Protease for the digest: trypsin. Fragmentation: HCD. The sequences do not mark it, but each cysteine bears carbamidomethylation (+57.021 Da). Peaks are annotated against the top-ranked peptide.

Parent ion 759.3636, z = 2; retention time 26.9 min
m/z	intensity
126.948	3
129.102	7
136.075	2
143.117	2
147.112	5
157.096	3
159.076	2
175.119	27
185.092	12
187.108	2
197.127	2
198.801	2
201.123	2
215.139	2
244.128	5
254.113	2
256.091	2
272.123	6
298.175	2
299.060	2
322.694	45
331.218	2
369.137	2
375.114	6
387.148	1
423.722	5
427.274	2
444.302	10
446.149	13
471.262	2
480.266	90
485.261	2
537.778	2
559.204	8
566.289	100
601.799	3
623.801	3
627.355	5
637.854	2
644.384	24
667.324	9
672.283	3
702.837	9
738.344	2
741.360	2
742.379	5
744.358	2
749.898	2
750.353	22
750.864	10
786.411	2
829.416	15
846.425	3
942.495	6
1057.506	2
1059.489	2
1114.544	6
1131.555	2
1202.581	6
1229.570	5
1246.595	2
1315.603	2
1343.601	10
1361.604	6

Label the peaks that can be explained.
566.289 -> y10++, 480.266 -> y8++, 175.119 -> y1+, 644.384 -> y5+, 750.353 -> prec-H2O++, 829.416 -> y7-NH3+, 185.092 -> b2+, 1343.601 -> b13+, 444.302 -> y3+, 667.324 -> y12++, 702.837 -> y13++, 559.204 -> b6+, 272.123 -> b3+, 375.114 -> int. SDGD, 942.495 -> y8-NH3+, 1114.544 -> y10-NH3+, 244.128 -> a3+, 742.379 -> y6-NH3+, 423.722 -> y7++, 627.355 -> y5-NH3+, 1229.570 -> y11-NH3+, 157.096 -> a2+, 672.283 -> b7+, 623.801 -> y11++, 1315.603 -> a13+, 471.262 -> y8-H2O++, 1246.595 -> y11+, 537.778 -> y9++, 427.274 -> y3-NH3+, 369.137 -> b4-H2O+, 254.113 -> b3-H2O+, 159.076 -> int. AS, 331.218 -> y2+, 201.123 -> int. IS, 387.148 -> b4+

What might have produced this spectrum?
[Acetyl]-AASDGDISDAELRR (very high)